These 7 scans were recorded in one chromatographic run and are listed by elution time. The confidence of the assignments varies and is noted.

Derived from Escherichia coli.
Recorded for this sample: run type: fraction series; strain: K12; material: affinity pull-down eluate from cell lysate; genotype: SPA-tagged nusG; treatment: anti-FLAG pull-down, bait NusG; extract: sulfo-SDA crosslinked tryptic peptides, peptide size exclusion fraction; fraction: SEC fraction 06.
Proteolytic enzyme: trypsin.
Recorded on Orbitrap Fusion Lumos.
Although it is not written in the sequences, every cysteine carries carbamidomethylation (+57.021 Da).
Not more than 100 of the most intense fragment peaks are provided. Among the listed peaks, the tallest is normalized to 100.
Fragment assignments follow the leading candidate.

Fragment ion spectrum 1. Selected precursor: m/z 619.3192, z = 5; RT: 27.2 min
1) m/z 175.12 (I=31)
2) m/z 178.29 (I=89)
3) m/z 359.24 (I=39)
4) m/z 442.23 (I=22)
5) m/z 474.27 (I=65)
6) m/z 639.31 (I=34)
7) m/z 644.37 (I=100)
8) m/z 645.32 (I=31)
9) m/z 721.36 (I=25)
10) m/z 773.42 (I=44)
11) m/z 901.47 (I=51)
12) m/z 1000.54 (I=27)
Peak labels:
175.12	y1 +R
359.24	y3 +AI
474.27	y4 +D
644.37	y6 +GL
773.42	y7 +E
901.47	y8 +Q
1000.54	y9 +V
442.23	y8-H2O++
Shortlist: {"AAQEVANHLGTVHHEIHFTVQEGLDAIR": "probable, 90%"}

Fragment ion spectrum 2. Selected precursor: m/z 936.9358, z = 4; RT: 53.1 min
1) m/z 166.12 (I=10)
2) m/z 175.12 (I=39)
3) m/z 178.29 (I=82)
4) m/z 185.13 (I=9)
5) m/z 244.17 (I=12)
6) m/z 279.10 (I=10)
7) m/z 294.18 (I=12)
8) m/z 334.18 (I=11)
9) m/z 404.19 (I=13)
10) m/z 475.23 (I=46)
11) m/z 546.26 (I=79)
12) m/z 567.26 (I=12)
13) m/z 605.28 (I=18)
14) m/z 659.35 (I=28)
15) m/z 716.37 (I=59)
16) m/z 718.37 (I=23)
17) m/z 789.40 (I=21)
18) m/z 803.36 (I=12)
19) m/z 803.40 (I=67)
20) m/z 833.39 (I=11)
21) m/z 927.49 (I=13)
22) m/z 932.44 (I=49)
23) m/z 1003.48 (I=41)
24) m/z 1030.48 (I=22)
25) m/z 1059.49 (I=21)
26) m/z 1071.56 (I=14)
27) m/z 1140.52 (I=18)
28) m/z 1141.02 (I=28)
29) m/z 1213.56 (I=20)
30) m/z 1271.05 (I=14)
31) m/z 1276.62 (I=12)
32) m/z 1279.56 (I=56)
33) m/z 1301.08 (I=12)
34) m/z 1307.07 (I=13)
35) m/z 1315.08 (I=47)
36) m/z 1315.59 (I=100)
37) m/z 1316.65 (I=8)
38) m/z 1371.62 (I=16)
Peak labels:
175.12	y1 +R
404.19	y3 +ND
475.23	y4 +A
546.26	y5 +A
659.35	y6 +I
716.37	y7 +G
803.40	y8 +S
932.44	y9 +E
1003.48	y10 +A
334.18	b3 +IGY
1030.48	b18++
1140.52	b20++ +GY
1279.56	b22++ +YD
1315.08	b23++ +A
1371.62	b24++ +L
1271.05	b22-NH3++
185.13	AL internal
279.10	YD internal
1141.02	b20++ isotope
1315.59	b23++ isotope
Shortlist: {"IGYLCSNHSISDAEDRLQGYYDALAESGIAANDR": "probable, 90%"}

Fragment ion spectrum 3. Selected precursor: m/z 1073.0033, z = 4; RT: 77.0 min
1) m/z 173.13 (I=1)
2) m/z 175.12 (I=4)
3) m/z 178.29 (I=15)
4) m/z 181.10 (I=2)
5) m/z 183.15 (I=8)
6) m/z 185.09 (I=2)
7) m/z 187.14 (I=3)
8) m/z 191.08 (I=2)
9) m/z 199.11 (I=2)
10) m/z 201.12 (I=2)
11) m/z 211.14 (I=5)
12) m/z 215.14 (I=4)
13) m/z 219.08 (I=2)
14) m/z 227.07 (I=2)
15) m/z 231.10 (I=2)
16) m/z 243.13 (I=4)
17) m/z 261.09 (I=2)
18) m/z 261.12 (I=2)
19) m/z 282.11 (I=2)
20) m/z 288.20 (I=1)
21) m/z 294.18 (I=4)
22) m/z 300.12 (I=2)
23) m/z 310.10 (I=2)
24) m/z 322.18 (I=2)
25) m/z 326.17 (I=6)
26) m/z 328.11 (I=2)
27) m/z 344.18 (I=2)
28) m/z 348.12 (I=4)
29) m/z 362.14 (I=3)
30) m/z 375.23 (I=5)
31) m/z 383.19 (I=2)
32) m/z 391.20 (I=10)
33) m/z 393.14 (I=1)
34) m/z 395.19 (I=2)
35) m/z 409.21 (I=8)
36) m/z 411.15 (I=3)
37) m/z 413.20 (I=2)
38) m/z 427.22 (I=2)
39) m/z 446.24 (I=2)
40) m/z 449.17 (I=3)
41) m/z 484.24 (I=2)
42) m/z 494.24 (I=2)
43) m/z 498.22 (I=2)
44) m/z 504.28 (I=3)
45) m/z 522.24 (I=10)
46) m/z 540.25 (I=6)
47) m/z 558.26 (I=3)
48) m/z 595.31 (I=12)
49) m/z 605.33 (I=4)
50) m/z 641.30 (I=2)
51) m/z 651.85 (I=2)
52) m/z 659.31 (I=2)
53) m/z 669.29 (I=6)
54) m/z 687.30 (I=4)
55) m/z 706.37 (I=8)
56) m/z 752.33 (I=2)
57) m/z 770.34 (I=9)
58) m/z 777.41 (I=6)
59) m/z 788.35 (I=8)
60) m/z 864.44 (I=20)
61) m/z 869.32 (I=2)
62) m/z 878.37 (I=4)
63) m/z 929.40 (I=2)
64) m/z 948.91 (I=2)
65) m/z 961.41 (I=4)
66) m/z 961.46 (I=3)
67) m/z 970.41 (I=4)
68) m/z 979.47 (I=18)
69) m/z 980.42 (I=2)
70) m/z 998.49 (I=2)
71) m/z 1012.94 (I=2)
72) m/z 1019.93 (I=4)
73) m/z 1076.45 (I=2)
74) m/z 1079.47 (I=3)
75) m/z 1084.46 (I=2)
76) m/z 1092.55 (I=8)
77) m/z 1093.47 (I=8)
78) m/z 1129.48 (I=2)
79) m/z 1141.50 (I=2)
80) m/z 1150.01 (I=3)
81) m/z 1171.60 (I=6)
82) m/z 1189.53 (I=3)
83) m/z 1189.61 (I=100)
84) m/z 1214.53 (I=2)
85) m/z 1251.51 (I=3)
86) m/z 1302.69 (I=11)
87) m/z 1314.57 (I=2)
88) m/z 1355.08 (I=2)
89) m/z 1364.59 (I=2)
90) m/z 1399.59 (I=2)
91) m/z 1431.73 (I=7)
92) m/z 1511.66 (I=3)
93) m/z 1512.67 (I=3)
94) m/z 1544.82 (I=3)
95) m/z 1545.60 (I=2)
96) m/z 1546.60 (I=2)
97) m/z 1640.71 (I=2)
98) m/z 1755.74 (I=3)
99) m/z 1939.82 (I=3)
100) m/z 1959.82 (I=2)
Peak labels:
175.12	y1 +R
288.20	y2 +L
375.23	y3 +S
504.28	y4 +E
605.33	y5 +T
706.37	y6 +T
777.41	y7 +A
864.44	y8 +S
979.47	y9 +D
1092.55	y10 +L
1189.61	y11 +P
595.31	y11++
1302.69	y12 +L
651.85	y12++
1431.73	y13 +E
1544.82	y14 +L
427.22	b4
558.26	b5 +M
687.30	b6 +E
788.35	b7 +T
998.49	b9 +PI
1019.93	b19++
1093.47	b20++ +F
1150.01	b21++ +I
1214.53	b22++ +E
961.46	y9-H2O
1171.60	y11-H2O
322.18	b3-H2O
409.21	b4-H2O
540.25	b5-H2O
669.29	b6-H2O
770.34	b7-H2O
1084.46	b20-H2O++
199.11	a2
659.31	a6
173.13	IS-CO internal
183.15	PI-CO internal
187.14	TL-CO internal
191.08	SM-CO internal
201.12	IS internal
211.14	PI internal
215.14	TL internal
219.08	SM internal
231.10	ET internal
243.13	IE internal
261.09	ME internal
326.17	PLD internal
344.18	TLE internal
348.12	SME internal
362.14	MET internal
383.19	PIGD internal
413.20	PLDS internal
449.17	SMET internal
484.24	PLDSA internal
498.22	PIGDD internal
Shortlist: {"EPISMETPIGDDEDSHLGDFIEDTTLELPLDSATTESLR": "confident, 99%"}

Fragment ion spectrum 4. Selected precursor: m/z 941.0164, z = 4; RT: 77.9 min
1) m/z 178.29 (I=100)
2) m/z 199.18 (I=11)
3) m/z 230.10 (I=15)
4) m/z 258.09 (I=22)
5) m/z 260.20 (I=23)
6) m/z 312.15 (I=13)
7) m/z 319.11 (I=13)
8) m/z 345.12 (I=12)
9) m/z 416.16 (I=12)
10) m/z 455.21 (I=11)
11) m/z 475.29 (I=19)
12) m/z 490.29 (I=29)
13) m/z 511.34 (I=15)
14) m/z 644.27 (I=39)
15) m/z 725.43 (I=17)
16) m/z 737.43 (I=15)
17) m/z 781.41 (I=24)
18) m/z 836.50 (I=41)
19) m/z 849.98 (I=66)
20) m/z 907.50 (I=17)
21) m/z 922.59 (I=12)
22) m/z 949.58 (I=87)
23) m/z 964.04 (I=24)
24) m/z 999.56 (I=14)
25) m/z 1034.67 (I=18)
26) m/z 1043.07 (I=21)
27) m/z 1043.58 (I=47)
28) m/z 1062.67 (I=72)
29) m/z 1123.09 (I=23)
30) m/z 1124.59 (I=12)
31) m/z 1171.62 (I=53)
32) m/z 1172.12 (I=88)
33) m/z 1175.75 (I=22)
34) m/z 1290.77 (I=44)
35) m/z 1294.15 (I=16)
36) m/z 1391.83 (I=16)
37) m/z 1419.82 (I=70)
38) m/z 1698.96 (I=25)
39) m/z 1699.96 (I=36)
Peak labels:
260.20	y2 +LK
490.29	y4 +TE
1698.96	y15
849.98	y15++
907.50	y16++ +D
964.04	y17++ +L
999.56	y18++ +A
1043.07	y19++ +S
1123.09	y20++ +C
1171.62	y21++ +P
781.41	y21+++
511.34	b5
737.43	b7 +PE
836.50	b8 +V
949.58	b9 +L
475.29	b9++
1062.67	b10 +L
1175.75	b11 +L
1290.77	b12 +D
1419.82	b13 +E
1172.12	b22-NH3++
1034.67	a10
1391.83	a13
230.10	PC-CO internal
258.09	PC internal
319.11	CSA internal
345.12	PCS internal
416.16	PCSA internal
455.21	LDEP internal
644.27	PCSALD internal
1043.58	y19++ isotope
1699.96	y15 isotope
Shortlist: {"GIAIRPEVLLLDEPCSALDPISTGRIEELITELK": "probable, 90%"}

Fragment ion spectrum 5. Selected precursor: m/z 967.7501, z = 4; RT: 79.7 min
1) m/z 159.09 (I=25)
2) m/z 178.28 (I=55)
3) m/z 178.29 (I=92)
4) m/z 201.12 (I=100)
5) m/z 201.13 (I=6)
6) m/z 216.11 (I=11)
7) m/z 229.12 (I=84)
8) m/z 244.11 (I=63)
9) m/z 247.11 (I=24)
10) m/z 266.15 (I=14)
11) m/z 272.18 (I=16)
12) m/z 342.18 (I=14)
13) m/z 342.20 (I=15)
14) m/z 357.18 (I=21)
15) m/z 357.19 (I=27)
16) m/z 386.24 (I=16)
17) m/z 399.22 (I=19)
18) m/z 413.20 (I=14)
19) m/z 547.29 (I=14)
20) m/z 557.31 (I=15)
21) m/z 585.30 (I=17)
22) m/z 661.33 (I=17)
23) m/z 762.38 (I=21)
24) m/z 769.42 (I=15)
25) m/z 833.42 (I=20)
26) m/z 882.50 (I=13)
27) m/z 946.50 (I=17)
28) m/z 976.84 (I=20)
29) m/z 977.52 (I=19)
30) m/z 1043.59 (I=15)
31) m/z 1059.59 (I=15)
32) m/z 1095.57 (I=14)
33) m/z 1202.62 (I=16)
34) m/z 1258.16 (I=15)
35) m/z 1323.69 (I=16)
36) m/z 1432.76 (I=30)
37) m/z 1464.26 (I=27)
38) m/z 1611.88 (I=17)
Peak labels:
547.29	y5
661.33	y7 +GG
762.38	y8 +T
833.42	y9 +A
946.50	y10 +L
1059.59	y11 +I
1611.88	y16
1258.16	y24++
1464.26	y28++
229.12	b2 +DL
342.20	b3 +I
399.22	b4 +G
585.30	b5 +W
386.24	y4-CH4SO
769.42	y9-CH4SO
882.50	y10-CH4SO
201.12	a2
557.31	a5
216.11	GW-CO internal
244.11	GW internal
247.11	M[+15.9949]V internal
357.18	IDQ internal
357.19	IGW internal
413.20	PSVE internal
159.09	W immonium
Shortlist: {"DLIGWIDQPSVELSNALMHHPDINLILATGGPGM[+15.9949]VK": "probable, 90%"}

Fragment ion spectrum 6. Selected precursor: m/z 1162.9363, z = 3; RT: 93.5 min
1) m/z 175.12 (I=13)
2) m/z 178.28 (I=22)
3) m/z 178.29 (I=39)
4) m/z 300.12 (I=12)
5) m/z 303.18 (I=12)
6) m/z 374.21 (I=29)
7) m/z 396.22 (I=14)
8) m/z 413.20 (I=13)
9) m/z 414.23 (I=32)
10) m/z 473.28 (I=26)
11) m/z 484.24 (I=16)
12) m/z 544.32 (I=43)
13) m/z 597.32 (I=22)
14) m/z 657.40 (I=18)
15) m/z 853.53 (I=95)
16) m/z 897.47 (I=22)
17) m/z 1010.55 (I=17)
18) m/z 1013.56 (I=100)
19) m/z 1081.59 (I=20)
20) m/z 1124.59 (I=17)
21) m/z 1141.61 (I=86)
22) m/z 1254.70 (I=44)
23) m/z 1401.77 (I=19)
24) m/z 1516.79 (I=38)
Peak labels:
175.12	y1 +R
303.18	y2 +Q
374.21	y3 +A
473.28	y4 +V
544.32	y5 +A
657.40	y6 +L
853.53	y8 +PV
1013.56	y9 +C
1141.61	y10 +Q
1254.70	y11 +L
1401.77	y12 +F
1516.79	y13 +D
414.23	b4
897.47	b9
1010.55	b10 +I
1081.59	b11 +A
1124.59	y10-NH3
396.22	b4-H2O
300.12	PSD internal
413.20	LPSD internal
484.24	PSDLA internal
597.32	PSDLAI internal
Shortlist: {"DGKLPSDLAIATFGDNELLDFLQCPVLAVAQR": "confident, 99%"}

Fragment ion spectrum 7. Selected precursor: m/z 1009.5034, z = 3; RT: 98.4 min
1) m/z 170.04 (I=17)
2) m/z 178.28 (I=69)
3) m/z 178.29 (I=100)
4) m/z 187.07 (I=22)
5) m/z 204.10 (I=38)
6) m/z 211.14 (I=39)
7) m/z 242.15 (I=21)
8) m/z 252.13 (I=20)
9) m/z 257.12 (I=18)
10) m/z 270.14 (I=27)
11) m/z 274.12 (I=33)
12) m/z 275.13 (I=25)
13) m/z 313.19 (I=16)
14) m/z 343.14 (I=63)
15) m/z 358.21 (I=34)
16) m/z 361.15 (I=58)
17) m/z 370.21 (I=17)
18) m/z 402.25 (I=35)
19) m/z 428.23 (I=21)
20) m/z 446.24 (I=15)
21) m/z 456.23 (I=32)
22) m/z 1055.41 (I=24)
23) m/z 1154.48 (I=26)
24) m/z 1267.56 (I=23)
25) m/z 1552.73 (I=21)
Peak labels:
204.10	y2 +GQ
275.13	y3 +A
274.12	b2 +IC
361.15	b3 +S
187.07	y2-NH3
257.12	y3-H2O
370.21	y4-H2O
343.14	b3-H2O
456.23	b4-H2O
242.15	LAG internal
313.19	ALQ internal
358.21	PLF internal
Shortlist: {"ICSLPLFPDMTTADADHVITALQQLAGQ": "possible, 60%", "none of these": "possible, 40%"}